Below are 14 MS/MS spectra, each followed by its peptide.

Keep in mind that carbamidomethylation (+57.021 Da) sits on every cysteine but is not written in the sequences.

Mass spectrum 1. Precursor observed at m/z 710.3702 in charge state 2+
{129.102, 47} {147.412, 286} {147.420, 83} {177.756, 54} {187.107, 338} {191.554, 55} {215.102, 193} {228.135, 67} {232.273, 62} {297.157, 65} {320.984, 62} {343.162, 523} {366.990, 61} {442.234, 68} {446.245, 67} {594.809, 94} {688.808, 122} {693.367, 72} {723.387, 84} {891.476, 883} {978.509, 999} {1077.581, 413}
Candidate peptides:
1. DVQVSPATSTSSIK (strong, 90%)
Modifications: none
Error: +0.4 ppm
From protein: RUN and FYVE domain-containing protein 2-like isoform X2 (LOC113496353, A0A7E5VSU1)
Protein's organism: Trichoplusia ni
Neutral mass: 1418.726 Da
Explained peaks: 129.102 (y1-H2O+), 187.107 (a2+), 215.102 (b2+), 228.135 (int. VQ), 343.162 (b3+), 442.234 (b4+), 446.245 (y9++), 594.809 (y12-NH3++), 723.387 (y7+), 891.476 (y9+), 978.509 (y10+), 1077.581 (y11+)

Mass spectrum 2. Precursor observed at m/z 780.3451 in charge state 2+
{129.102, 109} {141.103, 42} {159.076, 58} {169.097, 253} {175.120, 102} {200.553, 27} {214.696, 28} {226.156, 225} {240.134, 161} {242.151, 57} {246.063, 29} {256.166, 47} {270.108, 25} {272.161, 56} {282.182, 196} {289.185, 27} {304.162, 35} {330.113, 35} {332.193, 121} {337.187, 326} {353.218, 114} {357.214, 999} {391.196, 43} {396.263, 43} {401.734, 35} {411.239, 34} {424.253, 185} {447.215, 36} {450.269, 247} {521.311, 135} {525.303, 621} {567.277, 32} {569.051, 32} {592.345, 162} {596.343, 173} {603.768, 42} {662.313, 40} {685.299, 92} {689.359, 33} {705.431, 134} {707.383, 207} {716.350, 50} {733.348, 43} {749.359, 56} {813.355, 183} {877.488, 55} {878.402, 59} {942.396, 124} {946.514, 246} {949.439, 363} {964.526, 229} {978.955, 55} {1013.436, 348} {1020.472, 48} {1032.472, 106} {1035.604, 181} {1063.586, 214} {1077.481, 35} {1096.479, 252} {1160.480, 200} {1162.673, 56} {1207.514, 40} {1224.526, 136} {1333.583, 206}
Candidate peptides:
1. SALQM[+15.9949]AEQFM[+15.9949]SER (strong, 90%)
Modifications: oxidation on M5 and oxidation on M10
Error: +0.0 ppm
From protein: N-alpha-acetyltransferase 16, NatA auxiliary subunit-like (LOC113500220, A0A7E5W959)
Protein's organism: Trichoplusia ni
Neutral mass: 1558.676 Da
Explained peaks: 159.076 (b2+), 175.120 (y1+), 272.161 (b3+), 304.162 (y2+), 391.196 (y3+), 685.299 (y5+), 749.359 (y6-CH4SO+), 813.355 (y6+), 878.402 (y7-CH4SO+), 942.396 (y7+), 949.439 (y8-CH4SO+), 1013.436 (y8+), 1096.479 (y9-CH4SO+), 1160.480 (y9+), 1224.526 (y10-CH4SO+)

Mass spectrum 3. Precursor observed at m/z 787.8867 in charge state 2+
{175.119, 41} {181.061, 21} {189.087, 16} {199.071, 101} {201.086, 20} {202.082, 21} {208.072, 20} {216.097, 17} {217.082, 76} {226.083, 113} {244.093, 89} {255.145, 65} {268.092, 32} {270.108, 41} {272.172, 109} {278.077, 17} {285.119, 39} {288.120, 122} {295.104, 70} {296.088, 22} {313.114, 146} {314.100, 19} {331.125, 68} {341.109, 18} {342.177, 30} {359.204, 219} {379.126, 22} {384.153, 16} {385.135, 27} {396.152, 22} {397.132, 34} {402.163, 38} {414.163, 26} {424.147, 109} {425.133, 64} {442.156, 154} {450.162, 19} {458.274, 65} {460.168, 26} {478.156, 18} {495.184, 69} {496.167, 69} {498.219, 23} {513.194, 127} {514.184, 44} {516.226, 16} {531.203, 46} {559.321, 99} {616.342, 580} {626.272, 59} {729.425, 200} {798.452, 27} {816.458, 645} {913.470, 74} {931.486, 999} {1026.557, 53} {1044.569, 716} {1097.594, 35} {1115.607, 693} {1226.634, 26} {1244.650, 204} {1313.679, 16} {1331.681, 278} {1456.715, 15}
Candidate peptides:
1. ENSEALDSIGTVSPR (very strong, 99%)
Modifications: none
Error: +0.3 ppm
From protein: Leucine-rich repeat protein soc-2 homolog (LOC113505955, A0A7E5WWH1)
Protein's organism: Trichoplusia ni
Neutral mass: 1573.759 Da
Explained peaks: 175.119 (y1+), 189.087 (int. SE-CO), 199.071 (int. SE-H2O), 201.086 (int. EA), 202.082 (int. NS), 216.097 (a2+), 217.082 (int. SE), 226.083 (b2-H2O+), 244.093 (b2+), 255.145 (y2-NH3+), 270.108 (int. SEA-H2O), 272.172 (y2+), 288.120 (int. SEA), 313.114 (b3-H2O+), 314.100 (b3-NH3+), 331.125 (b3+), 342.177 (y3-NH3+), 359.204 (y3+), 402.163 (int. NSEA), 442.156 (b4-H2O+), 458.274 (y4+), 460.168 (b4+), 513.194 (b5-H2O+), 531.203 (b5+), 559.321 (y5+), 616.342 (y6+), 729.425 (y7+), 798.452 (y8-H2O+), 816.458 (y8+), 913.470 (y9-H2O+), 931.486 (y9+), 1026.557 (y10-H2O+), 1044.569 (y10+), 1097.594 (y11-H2O+), 1115.607 (y11+), 1226.634 (y12-H2O+), 1244.650 (y12+), 1313.679 (y13-H2O+), 1331.681 (y13+)

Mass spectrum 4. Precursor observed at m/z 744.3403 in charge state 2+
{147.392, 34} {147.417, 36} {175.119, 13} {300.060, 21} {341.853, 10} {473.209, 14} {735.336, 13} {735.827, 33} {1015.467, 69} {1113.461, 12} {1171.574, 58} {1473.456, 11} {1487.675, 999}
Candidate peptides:
1. SGGDRPQNWNSNR (strong, 90%)
Modifications: none
Error: -0.1 ppm
Neutral mass: 1486.666 Da
Explained peaks: 175.119 (y1+), 473.209 (b5+), 735.336 (precursor-H2O++), 735.827 (precursor-NH3++), 1015.467 (y8+), 1171.574 (y9+), 1487.675 (precursor+)

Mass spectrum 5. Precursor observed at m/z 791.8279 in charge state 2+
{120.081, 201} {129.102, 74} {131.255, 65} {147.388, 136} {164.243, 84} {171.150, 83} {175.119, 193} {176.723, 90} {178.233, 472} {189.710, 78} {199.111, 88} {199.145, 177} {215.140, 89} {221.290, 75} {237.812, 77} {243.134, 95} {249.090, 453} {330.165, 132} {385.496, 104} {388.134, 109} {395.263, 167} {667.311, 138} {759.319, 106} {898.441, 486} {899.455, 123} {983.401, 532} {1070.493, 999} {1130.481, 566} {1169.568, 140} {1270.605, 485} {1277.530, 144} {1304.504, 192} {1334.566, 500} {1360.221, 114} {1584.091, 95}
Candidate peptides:
1. M[+15.9949]TGFFSNDFTEDR (very strong, 99%)
Modifications: oxidation on M1
Error: +0.4 ppm
From protein: DmX-like protein 2 isoform X1 (LOC113503468, A0A7E5WLM7)
Protein's organism: Trichoplusia ni
Neutral mass: 1581.641 Da
Explained peaks: 120.081 (imm F), 175.119 (y1+), 249.090 (b2+), 667.311 (y5+), 983.401 (y8+), 1130.481 (y9+), 1277.530 (y10+), 1334.566 (y11+)

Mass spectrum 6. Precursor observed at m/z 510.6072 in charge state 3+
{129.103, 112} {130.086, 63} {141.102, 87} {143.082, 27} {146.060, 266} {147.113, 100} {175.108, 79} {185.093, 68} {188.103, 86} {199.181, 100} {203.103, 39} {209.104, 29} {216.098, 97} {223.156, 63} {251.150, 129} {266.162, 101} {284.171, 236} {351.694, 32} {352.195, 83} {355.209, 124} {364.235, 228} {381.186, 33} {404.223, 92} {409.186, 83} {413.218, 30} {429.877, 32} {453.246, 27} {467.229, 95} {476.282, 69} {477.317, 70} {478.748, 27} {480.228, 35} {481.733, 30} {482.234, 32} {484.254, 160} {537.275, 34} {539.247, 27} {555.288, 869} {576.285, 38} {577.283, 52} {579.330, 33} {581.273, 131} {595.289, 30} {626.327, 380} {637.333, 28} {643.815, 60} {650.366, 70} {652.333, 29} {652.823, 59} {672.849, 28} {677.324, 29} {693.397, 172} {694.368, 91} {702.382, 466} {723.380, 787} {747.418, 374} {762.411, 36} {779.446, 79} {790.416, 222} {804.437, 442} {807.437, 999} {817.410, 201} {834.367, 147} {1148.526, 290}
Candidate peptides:
1. ILHLTDNPAAEAHK (very strong, 99%)
Modifications: none
Error: -0.0 ppm
From protein: Mitotic spindle assembly checkpoint protein MAD1 (LOC113504159, A0A7E5WPQ0)
Protein's organism: Trichoplusia ni
Neutral mass: 1528.800 Da
Explained peaks: 129.103 (y1-H2O+), 130.086 (y1-NH3+), 143.082 (int. AA), 147.113 (y1+), 199.181 (a2+), 209.104 (int. AH), 223.156 (int. LH-CO), 251.150 (int. LH), 266.162 (y2-H2O+), 284.171 (y2+), 355.209 (y3+), 364.235 (b3+), 404.223 (b7++), 409.186 (int. AEAH), 467.229 (y4-NH3+), 477.317 (b4+), 484.254 (y4+), 537.275 (y5-H2O+), 555.288 (y5+), 626.327 (y6+), 643.815 (y12-NH3++), 652.333 (y12++), 693.397 (b6+), 723.380 (y7+), 779.446 (a7+), 790.416 (b7-NH3+), 807.437 (b7+)

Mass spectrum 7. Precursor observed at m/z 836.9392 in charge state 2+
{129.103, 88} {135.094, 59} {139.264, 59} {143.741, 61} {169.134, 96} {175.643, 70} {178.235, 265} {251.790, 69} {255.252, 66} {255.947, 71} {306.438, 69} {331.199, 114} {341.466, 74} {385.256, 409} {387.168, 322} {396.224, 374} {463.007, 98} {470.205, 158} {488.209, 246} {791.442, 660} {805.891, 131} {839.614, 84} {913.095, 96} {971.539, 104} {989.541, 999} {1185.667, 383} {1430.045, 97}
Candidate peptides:
1. [-17.0265]-QFQTPVPTPPPDPIR (strong, 90%)
Modifications: cyclisation to pyroglutamate on the N-terminus
Error: +1.1 ppm
Neutral mass: 1671.864 Da
Explained peaks: 385.256 (y3+), 387.168 (b3+), 396.224 (y7++), 470.205 (b4-H2O+), 488.209 (b4+), 791.442 (y7+), 971.539 (y9-H2O+), 989.541 (y9+), 1185.667 (y11+)

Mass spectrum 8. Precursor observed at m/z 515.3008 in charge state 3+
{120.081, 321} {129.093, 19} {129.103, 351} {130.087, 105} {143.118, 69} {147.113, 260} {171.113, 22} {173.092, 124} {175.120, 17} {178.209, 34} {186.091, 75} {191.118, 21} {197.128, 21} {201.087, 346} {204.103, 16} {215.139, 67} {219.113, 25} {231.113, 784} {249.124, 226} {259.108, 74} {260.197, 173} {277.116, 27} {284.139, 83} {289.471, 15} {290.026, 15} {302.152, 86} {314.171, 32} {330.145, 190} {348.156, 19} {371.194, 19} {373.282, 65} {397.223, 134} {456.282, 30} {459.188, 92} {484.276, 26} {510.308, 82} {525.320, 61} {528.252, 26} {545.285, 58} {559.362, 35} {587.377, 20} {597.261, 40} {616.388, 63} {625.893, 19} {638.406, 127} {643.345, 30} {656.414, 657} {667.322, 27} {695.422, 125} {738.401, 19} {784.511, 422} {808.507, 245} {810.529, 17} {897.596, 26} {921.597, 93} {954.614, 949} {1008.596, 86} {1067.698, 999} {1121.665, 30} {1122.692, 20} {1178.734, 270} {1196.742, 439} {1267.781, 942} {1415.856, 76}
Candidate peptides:
1. EFAELGIKPWLIK (very strong, 99%)
Modifications: none
Error: -0.3 ppm
From protein: RNA helicase (LOC113499817, A0A7E5W6M3)
Protein's organism: Trichoplusia ni
Neutral mass: 1542.881 Da
Explained peaks: 120.081 (imm F), 129.103 (y1-H2O+), 130.087 (y1-NH3+), 143.118 (int. LG-CO), 147.113 (y1+), 171.113 (int. LG), 173.092 (int. AE-CO), 191.118 (int. FA-CO), 201.087 (int. AE), 219.113 (int. FA), 249.124 (a2+), 259.108 (b2-H2O+), 260.197 (y2+), 277.116 (b2+), 284.139 (int. PW), 314.171 (int. AEL), 330.145 (b3-H2O+), 348.156 (b3+), 371.194 (int. AELG), 373.282 (y3+), 397.223 (int. PWL), 459.188 (b4-H2O+), 510.308 (int. PWLI), 525.320 (int. IKPW), 559.362 (y4+), 656.414 (y5+), 784.511 (y6+), 897.596 (y7+), 954.614 (y8+), 1067.698 (y9+), 1178.734 (y10-H2O+), 1196.742 (y10+), 1267.781 (y11+)

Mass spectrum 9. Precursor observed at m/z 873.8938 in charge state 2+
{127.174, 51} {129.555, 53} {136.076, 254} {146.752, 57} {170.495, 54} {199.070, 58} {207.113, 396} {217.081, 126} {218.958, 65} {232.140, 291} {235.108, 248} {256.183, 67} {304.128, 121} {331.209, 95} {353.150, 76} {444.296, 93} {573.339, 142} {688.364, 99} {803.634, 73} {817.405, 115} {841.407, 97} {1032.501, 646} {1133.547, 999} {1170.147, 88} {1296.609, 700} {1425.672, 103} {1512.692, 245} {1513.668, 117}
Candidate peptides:
1. AYSEYTSQEDELVGR (very strong, 99%)
Modifications: none
Error: -0.8 ppm
From protein: Protein lava lamp-like (LOC113508037, A0A7E5X0V2)
Protein's organism: Trichoplusia ni
Neutral mass: 1745.773 Da
Explained peaks: 136.076 (imm Y), 207.113 (a2+), 217.081 (int. SE), 232.140 (y2+), 235.108 (b2+), 304.128 (b3-H2O+), 331.209 (y3+), 444.296 (y4+), 573.339 (y5+), 688.364 (y6+), 817.405 (y7+), 1032.501 (y9+), 1133.547 (y10+), 1296.609 (y11+), 1512.692 (y13+)

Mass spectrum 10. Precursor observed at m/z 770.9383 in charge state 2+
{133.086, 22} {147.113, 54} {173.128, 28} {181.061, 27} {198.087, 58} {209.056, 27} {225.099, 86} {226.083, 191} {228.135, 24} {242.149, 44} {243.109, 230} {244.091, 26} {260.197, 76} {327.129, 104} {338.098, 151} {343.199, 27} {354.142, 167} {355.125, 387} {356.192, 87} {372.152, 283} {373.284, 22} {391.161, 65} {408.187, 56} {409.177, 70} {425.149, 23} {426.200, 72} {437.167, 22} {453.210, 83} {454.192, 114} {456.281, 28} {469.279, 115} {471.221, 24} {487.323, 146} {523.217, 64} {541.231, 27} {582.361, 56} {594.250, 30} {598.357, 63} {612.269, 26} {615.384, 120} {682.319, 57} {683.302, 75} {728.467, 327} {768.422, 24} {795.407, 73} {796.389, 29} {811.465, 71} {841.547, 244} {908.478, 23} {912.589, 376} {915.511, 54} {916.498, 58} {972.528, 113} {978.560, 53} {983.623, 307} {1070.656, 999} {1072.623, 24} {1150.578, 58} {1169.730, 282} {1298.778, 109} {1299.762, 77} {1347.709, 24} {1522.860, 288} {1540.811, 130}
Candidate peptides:
1. QNEVSAAILQNILK (very strong, 99%)
Modifications: none
Error: -0.0 ppm
From protein: Rho GTPase-activating protein 190 isoform X1 (LOC113498072, A0A7E5VZJ4)
Protein's organism: Trichoplusia ni
Neutral mass: 1539.862 Da
Explained peaks: 147.113 (y1+), 225.099 (b2-H2O+), 226.083 (b2-NH3+), 228.135 (int. NI), 242.149 (int. LQ), 243.109 (b2+), 244.091 (int. NE), 260.197 (y2+), 343.199 (int. SAAI), 354.142 (b3-H2O+), 355.125 (b3-NH3+), 356.192 (int. LQN), 372.152 (b3+), 373.284 (y3+), 453.210 (b4-H2O+), 454.192 (b4-NH3+), 469.279 (int. ILQN), 471.221 (b4+), 487.323 (y4+), 541.231 (b5-NH3+), 598.357 (y5-NH3+), 612.269 (b6-NH3+), 615.384 (y5+), 682.319 (b7-H2O+), 683.302 (b7-NH3+), 728.467 (y6+), 795.407 (b8-H2O+), 796.389 (b8-NH3+), 841.547 (y7+), 908.478 (b9-H2O+), 912.589 (y8+), 983.623 (y9+), 1070.656 (y10+), 1150.578 (b11-H2O+), 1169.730 (y11+), 1298.778 (y12+)

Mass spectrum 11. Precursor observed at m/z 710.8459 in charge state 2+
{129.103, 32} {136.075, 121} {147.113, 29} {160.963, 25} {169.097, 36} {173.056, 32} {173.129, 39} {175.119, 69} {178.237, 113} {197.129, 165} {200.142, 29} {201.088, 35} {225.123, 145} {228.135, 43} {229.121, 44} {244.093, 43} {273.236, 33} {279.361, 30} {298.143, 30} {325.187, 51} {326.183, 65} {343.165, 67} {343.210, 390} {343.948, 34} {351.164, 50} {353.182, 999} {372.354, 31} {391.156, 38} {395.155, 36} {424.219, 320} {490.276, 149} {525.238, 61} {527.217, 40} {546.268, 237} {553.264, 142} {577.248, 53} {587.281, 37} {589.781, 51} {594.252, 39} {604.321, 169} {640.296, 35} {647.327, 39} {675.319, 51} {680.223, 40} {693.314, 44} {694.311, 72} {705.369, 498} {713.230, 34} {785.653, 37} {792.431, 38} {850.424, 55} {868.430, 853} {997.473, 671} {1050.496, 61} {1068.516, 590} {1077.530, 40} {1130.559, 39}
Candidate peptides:
1. [-17.0265]-QIQAEYTNFPAR (very strong, 99%)
Modifications: cyclisation to pyroglutamate on the N-terminus
Error: -0.7 ppm
From protein: Thymidylate kinase (LOC113492125, A0A7E5VAC6)
Protein's organism: Trichoplusia ni
Neutral mass: 1419.677 Da
Explained peaks: 136.075 (imm Y), 169.097 (int. PA), 175.119 (y1+), 197.129 (a2+), 201.088 (int. AE), 225.123 (b2+), 325.187 (a3+), 326.183 (y3-NH3+), 343.210 (y3+), 353.182 (b3+), 424.219 (b4+), 490.276 (y4+), 553.264 (b5+), 589.781 (y10-H2O++), 604.321 (y5+), 705.369 (y6+), 850.424 (y7-H2O+), 868.430 (y7+), 997.473 (y8+), 1050.496 (y9-H2O+), 1068.516 (y9+)

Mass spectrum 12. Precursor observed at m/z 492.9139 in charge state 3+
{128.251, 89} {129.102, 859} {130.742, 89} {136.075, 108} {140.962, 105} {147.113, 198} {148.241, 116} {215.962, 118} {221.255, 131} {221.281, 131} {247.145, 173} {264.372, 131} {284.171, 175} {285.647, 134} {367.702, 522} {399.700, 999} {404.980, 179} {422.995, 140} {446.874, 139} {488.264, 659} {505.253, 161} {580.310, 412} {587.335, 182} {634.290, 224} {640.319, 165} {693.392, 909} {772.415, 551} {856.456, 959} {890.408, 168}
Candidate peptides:
1. KTAGM[+15.9949]EAGQVGFHK (very strong, 99%)
Modifications: oxidation on M5
Error: +0.5 ppm
From protein: Coiled-coil domain-containing protein 25 (LOC113501022, A0A7E5WAR7)
Protein's organism: Trichoplusia ni
Neutral mass: 1475.720 Da
Explained peaks: 129.102 (y1-H2O+), 147.113 (y1+), 284.171 (y2+), 488.264 (y4+), 505.253 (b5+), 587.335 (y5+), 634.290 (b6+), 772.415 (y7+), 890.408 (b9+)

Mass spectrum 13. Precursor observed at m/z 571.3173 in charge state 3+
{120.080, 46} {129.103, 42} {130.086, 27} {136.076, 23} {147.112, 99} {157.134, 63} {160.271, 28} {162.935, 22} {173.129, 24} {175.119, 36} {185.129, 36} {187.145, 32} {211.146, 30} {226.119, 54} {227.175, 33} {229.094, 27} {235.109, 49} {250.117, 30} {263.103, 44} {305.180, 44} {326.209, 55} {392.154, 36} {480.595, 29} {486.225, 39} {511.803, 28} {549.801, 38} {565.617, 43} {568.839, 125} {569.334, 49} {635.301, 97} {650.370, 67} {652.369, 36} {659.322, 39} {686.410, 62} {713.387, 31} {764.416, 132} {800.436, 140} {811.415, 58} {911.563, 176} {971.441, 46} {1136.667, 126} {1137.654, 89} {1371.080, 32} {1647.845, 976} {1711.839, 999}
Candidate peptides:
1. IANNYPQPKPTVEIK (strong, 90%)
Modifications: none
Error: -0.2 ppm
From protein: Uncharacterized protein LOC113507671 (LOC113507671, A0A7E5WZR1)
Protein's organism: Trichoplusia ni
Neutral mass: 1710.930 Da
Explained peaks: 129.103 (y1-H2O+), 130.086 (y1-NH3+), 136.076 (imm Y), 147.112 (y1+), 157.134 (a2+), 185.129 (b2+), 511.803 (y9-NH3++), 568.839 (y10++), 650.370 (y11++), 652.369 (int. PKPTVE), 686.410 (y6+), 764.416 (y13++), 911.563 (y8+), 1136.667 (y10+)

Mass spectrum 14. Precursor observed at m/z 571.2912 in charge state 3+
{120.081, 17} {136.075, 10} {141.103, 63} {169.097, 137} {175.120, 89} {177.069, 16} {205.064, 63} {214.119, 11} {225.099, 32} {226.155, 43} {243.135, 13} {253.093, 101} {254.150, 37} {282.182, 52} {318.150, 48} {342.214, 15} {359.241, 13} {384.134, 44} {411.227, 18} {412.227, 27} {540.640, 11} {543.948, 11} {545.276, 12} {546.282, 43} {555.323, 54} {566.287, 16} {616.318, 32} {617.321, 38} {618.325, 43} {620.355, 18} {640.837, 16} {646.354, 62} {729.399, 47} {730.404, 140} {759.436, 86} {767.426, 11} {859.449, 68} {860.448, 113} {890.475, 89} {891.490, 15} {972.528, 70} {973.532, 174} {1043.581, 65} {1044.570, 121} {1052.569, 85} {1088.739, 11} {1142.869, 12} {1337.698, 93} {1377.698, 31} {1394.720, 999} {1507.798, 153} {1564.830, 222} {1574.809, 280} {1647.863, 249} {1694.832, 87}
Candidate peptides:
1. M[+15.9949]GIGGLDREFNAIFR (very strong, 99%)
Modifications: oxidation on M1
Error: +0.3 ppm
Neutral mass: 1710.852 Da
Explained peaks: 120.081 (imm F), 175.120 (y1+), 177.069 (a2+), 205.064 (b2+), 254.150 (b3-CH4SO+), 318.150 (b3+), 545.276 (b6+), 620.355 (y5+), 640.837 (y10++), 767.426 (y6+), 1052.569 (y8+), 1337.698 (y11+), 1377.698 (y12-NH3+), 1394.720 (y12+), 1507.798 (y13+), 1564.830 (y14+)

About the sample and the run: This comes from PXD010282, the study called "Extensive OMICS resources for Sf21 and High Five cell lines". The study covers Spodoptera frugiperda and Trichoplusia ni. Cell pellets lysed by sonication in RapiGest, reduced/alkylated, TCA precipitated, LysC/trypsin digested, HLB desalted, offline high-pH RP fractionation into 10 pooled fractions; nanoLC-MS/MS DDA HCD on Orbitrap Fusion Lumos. Digest: trypsin. Fragments with a clear isotope pattern were recalculated as singly charged ions.